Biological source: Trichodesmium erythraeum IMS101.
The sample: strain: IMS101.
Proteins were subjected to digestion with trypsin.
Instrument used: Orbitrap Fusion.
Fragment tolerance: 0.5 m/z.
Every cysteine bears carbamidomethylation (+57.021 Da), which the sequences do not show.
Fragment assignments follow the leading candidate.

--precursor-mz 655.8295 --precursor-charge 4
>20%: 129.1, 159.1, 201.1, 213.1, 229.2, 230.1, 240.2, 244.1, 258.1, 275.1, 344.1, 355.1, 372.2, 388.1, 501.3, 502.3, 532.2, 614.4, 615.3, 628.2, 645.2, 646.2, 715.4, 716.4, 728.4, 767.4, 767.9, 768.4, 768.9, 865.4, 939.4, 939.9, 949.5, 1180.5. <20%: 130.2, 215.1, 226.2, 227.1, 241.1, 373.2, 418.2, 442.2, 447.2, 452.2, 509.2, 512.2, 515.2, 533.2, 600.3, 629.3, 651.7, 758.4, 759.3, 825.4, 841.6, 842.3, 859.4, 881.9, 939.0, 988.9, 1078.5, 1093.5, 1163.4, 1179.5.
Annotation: y(2) = 244.1; y(3) = 372.2; y(4) = 501.3; y(5) = 614.4; y(6) = 715.4; y(8) = 949.5; y(9) = 1078.5; y(10) = 1179.5; y(13)^2+ = 767.9; y(13)^3+ = 512.2; y(15)^2+ = 881.9; y(16)^2+ = 939.4; y(17)^2+ = 988.9; b(2) = 258.1; b(3) = 418.2; b(4) = 532.2; b(5) = 645.2; b(7) = 859.4; y(1)-18 = 129.1; y(2)-18 = 226.2; y(2)-17 = 227.1; y(13)-18^2+ = 758.4; b(5)-17 = 628.2; b(7)-17 = 842.3; a(2) = 230.1; y(14)^2+ or b(21)^3+ = 825.4; imm. W = 159.1; b(5)-17 isotope = 629.3
Call: WACNLVDLDPEKTESFTLEKPK
How sure: near certain
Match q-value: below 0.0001
From protein: Signal peptide peptidase A. Serine peptidase. MEROPS family S49 (Tery_2494, Q111X3)
Residues: 212-233